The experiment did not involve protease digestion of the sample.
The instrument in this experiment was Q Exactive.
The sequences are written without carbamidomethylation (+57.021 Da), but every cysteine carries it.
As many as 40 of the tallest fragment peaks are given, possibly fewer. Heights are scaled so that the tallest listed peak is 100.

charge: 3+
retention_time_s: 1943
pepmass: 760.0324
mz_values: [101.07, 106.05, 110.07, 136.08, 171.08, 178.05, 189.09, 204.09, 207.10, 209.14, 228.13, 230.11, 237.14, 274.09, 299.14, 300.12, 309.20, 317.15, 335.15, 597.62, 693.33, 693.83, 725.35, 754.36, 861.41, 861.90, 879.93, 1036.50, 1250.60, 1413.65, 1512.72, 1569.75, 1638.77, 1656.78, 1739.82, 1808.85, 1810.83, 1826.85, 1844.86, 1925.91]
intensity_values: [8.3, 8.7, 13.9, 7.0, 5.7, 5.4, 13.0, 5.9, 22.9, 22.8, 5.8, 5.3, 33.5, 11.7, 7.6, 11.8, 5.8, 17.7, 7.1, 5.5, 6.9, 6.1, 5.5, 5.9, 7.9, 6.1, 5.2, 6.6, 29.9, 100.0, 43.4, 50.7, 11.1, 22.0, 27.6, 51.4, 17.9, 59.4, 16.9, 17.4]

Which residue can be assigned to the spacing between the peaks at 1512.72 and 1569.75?
The spacing of 57.03 matches glycine (G), whose residue mass is 57.02.

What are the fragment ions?
106.05 = y1 | 207.10 = y2 | 335.15 = y3 | 237.14 = b2 | 1250.60 = b11 | 1413.65 = b12 | 1512.72 = b13 | 1569.75 = b14 | 1656.78 = b15 | 1844.86 = b17 | 1036.50 = b19^2 | 189.09 = y2-H2O | 317.15 = y3-H2O | 1638.77 = b15-H2O | 1739.82 = b16-H2O | 1826.85 = b17-H2O | 1925.91 = b18-H2O | 209.14 = a2 | 754.36 = parent-NH3^3 | 228.13 = int(VQ) | 230.11 = int(QT) | 101.07 = imm Q | 110.07 = imm H | 136.08 = imm Y

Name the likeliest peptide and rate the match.
HVVEGNREPTMYVGSTSVQTS, probability 0.99

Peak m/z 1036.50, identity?
The peak at m/z 1036.50 comes from b19^2, that is, the first 19 residues (HVVEGNREPTMYVGSTSVQ), charge 2+.